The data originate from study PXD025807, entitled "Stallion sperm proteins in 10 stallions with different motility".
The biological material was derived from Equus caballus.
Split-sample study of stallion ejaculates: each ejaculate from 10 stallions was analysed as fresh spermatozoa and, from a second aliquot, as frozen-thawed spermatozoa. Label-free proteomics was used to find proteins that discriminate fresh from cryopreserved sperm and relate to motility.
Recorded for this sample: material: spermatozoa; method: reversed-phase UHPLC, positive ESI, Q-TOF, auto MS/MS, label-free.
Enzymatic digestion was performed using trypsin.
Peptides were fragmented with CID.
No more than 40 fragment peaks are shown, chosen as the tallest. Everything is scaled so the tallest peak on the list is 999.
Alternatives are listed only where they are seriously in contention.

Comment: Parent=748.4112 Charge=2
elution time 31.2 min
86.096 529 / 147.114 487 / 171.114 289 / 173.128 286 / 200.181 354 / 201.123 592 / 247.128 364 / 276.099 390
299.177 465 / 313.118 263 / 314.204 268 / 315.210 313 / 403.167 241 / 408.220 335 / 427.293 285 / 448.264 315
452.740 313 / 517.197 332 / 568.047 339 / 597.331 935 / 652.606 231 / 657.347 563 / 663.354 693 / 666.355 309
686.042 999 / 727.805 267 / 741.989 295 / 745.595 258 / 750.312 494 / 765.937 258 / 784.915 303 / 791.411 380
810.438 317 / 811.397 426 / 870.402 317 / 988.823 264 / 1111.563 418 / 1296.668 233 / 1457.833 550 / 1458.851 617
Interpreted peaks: no ion series assigned
Match: no confident match
Precursor neutral mass: 1494.808 Da